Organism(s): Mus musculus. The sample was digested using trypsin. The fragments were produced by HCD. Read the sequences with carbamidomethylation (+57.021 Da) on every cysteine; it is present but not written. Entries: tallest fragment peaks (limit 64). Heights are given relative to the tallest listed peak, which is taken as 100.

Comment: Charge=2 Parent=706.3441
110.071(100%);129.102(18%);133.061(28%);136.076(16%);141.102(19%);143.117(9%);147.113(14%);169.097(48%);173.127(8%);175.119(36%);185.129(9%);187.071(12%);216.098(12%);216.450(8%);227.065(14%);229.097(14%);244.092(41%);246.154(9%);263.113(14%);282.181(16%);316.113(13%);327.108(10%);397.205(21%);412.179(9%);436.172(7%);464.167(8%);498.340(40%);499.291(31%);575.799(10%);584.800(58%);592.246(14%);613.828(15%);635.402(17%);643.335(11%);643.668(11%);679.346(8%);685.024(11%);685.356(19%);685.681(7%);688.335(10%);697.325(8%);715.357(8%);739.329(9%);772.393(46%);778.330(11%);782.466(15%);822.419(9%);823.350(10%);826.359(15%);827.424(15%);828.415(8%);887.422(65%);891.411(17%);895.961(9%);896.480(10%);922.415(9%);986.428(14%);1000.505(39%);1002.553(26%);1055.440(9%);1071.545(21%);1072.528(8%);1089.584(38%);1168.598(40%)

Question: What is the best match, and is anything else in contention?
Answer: {"DQPALDGSEPQVR": 0.99}

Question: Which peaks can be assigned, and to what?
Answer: y1 at 175.119 | a2 at 216.098 | b2-17 at 227.065 | b2 at 244.092 | PAL internal at 282.181 | PALD internal at 397.205 | b4 at 412.179 | y11-18^2+ at 575.799 | y11^2+ at 584.800 | y7 at 772.393 | y8 at 887.422 | y9 at 1000.505 | y10 at 1071.545 | y11 at 1168.598

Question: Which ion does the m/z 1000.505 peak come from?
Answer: The annotation at m/z 1000.505 is y9, which stands for the last 9 residues (LDGSEPQVR), charge 1+.